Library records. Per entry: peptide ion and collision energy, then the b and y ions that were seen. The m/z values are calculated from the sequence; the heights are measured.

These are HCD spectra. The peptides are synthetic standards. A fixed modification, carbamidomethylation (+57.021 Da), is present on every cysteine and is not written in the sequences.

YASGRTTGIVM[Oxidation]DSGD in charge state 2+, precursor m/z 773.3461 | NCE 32
134.04(11) y1
191.07(25) y2
235.11(30) b2
278.10(16) y3
322.14(3) b3
393.13(15) y4
397.69(1) b8^2
454.24(7) b9^2
503.77(7) b10^2
535.26(11) b5
540.16(31) y5
577.29(4) b11^2
612.78(1) y12^2
634.80(6) b12^2
636.31(8) b6
639.23(14) y6
678.32(3) b13^2
737.36(14) b7
794.38(22) b8
809.33(1) y8
907.46(100) b9
910.38(1) y9
1006.53(96) b10
1153.57(25) b11
1167.53(1) y11
1224.55(4) y12
1268.59(11) b12
1311.58(12) y13
1355.63(2) b13
1382.62(3) y14

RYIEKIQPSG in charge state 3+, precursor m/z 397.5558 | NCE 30
163.07(15) y2
260.12(35) y3
320.17(52) b2
402.24(25) b6^2
433.26(67) b3
466.27(29) b7^2
514.80(6) b8^2
562.30(100) b4
690.39(23) b5

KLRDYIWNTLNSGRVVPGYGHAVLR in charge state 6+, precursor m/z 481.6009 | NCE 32
175.12(36) y1
257.16(2) b4^2
288.20(12) y2
298.19(27) y5^2
323.85(5) y9^3
326.70(16) y6^2
387.27(17) y3
395.23(8) b6^2
408.23(7) y7^2
436.74(7) y8^2
458.31(43) y4
460.93(4) y13^3
473.26(2) b11^3
485.27(35) y9^2
488.27(10) b7^2
489.94(19) y14^3
527.96(100) y15^3
545.30(29) b8^2
565.65(4) y16^3
573.31(9) b14^3
595.82(23) b9^2
599.34(15) y17^3
652.39(22) y6
676.38(4) b5
690.90(5) y13^2
734.41(7) y14^2
789.46(12) b6
791.43(12) y21^3
791.43(12) y15^2
815.45(6) y7
872.47(9) y8
969.53(9) y9

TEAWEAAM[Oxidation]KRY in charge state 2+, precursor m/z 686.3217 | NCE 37
182.08(22) y1
231.10(100) b2
302.13(41) b3
338.18(11) y2
466.28(8) y3
488.21(13) b4
684.35(11) y5
755.39(27) y6
884.43(29) y7
1070.51(8) y8
1141.55(9) y9

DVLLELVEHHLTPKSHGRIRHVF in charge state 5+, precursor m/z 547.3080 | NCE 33
166.09(19) y1
215.10(100) b2
265.15(3) y2
328.19(18) b3
370.21(2) y9^3
402.21(5) y3
442.76(1) y7^2
445.26(9) y11^3
478.94(3) y12^3
511.29(2) y8^2
542.31(2) b14^3
554.81(7) y9^2
558.31(2) y4
562.32(22) y14^3
570.31(3) b5
608.01(37) y15^3
618.86(4) y10^2
651.02(20) y16^3
667.38(38) y11^2
684.05(42) y17^3
700.38(1) b12^2
717.91(27) y12^2
721.74(67) y18^3
725.74(1) b19^3
764.75(83) y19^3
774.45(34) y13^2
802.45(30) y20^3
842.98(38) y14^2
911.51(11) y15^2
911.51(11) b8
976.03(8) y16^2
1025.56(3) y17^2
1031.56(1) b18^2
1082.11(1) y18^2

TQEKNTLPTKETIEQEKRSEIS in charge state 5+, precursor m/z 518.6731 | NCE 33
106.05(30) y1
219.13(3) y2
230.11(18) b2
301.15(1) b5^2
326.17(3) y8^3
351.67(8) b6^2
359.16(4) b3
360.21(4) y6^2
424.73(1) y7^2
487.25(4) b4
488.76(3) y8^2
507.27(1) b9^2
526.28(4) y13^3
553.28(7) y9^2
559.96(7) y14^3
591.31(6) y5
592.31(100) y15^3
601.29(8) b5
609.82(4) y10^2
624.32(5) b16^3
630.01(2) y16^3
660.34(12) y11^2
686.36(2) b12^2
701.70(1) y18^3
702.34(27) b6
719.40(7) y6
724.86(19) y12^2
787.41(2) y20^3
788.91(22) y13^2
815.43(2) b7
839.44(18) y14^2
848.45(5) y7
871.45(2) b15^2
887.96(7) y15^2
976.51(4) y8
1105.55(4) y9
1218.63(1) y10
1319.68(1) y11
1448.72(1) y12

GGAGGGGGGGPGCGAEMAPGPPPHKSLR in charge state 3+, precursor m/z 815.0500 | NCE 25
115.05(3) b2
175.12(7) y1
186.09(10) b3
243.11(11) b4
300.13(13) b5
357.15(12) b6
375.24(6) y3
414.17(8) b7
466.28(17) y8^2
494.79(7) y9^2
543.31(100) y10^2
578.83(22) y11^2
585.24(7) b10
772.90(18) y15^2
834.49(13) y7
852.92(5) y16^2
929.96(65) y18^2
956.36(6) b14
958.47(36) y19^2
986.98(44) y20^2
1015.49(55) y21^2
1044.00(66) y22^2
1072.51(53) y23^2
1085.62(72) y10
1101.02(35) y24^2
1129.53(25) y25^2
1156.44(13) b16
1358.52(8) b18
1416.74(6) y13
1512.60(5) b20

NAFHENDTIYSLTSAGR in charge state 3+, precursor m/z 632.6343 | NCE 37
175.12(16) y1
186.09(7) b2
232.14(7) y2
302.67(1) y6^2
303.18(15) y3
333.16(5) b3
390.21(44) y4
414.67(4) b7^2
465.19(7) b8^2
470.21(17) b4
491.26(100) y5
599.26(21) b5
604.34(48) y6
691.37(88) y7
713.30(8) b6
828.33(27) b7
854.44(75) y8
929.37(38) b8
967.52(6) y9
1042.46(15) b9
1205.52(1) b10
1292.55(1) b11

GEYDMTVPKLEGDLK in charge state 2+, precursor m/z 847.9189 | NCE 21
147.11(9) y1
187.07(3) b2
260.20(61) y2
350.13(2) b3
375.22(3) y3
432.25(10) y4
465.16(8) b4
596.20(11) b5
615.84(19) y11^2
673.36(8) y12^2
674.37(3) y6
697.25(11) b6
754.89(35) y13^2
796.32(23) b7
819.41(9) y14^2
899.52(100) y8
998.59(16) y9
1099.64(17) y10
1230.68(7) y11
1263.59(3) b11
1345.70(3) y12
1435.64(24) b13

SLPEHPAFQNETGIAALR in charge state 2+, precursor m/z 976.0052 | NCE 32
175.12(7) y1
298.18(4) b3
427.22(2) b4
430.28(5) y4
564.28(10) b5
694.37(7) y13^2
701.43(6) y7
762.90(7) y14^2
832.41(4) b16^2
875.95(31) y16^2
932.49(2) y17^2
944.52(10) y9
1072.57(8) y10
1219.64(10) y11
1290.68(13) y12
1387.73(100) y13
1524.79(5) y14
1750.89(3) y16

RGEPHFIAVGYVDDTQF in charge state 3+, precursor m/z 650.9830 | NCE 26
166.09(32) y1
214.13(1) b2
289.15(6) b5^2
294.14(19) y2
343.17(11) b3
362.68(17) b6^2
395.19(3) y3
419.22(20) b7^2
440.23(1) b4
454.74(46) b8^2
504.27(29) b9^2
532.79(72) b10^2
577.28(9) b5
614.32(100) b11^2
625.25(1) y5
663.85(51) b12^2
721.36(39) b13^2
724.35(6) b6
778.88(80) b14^2
829.40(25) b15^2
837.44(12) b7
893.43(16) b16^2
908.47(7) b8
944.40(1) y8
1007.54(11) b9
1064.56(5) b10
1227.63(4) b11
1326.70(1) b12

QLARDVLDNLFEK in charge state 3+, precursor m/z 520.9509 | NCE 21
147.11(10) y1
242.15(9) b2
276.16(7) y2
292.66(3) b5^2
325.68(3) y5^2
342.20(10) b6^2
383.19(8) y6^2
398.74(6) b7^2
423.22(25) y3
439.73(26) y7^2
456.25(3) b8^2
513.27(2) b9^2
536.31(11) y4
569.81(3) b10^2
624.83(6) y10^2
643.35(1) b11^2
650.35(30) y5
660.35(62) y11^2
683.38(10) b6
707.87(1) b12^2
716.89(14) y12^2
765.38(100) y6
796.47(3) b7
878.46(45) y7
977.53(3) y8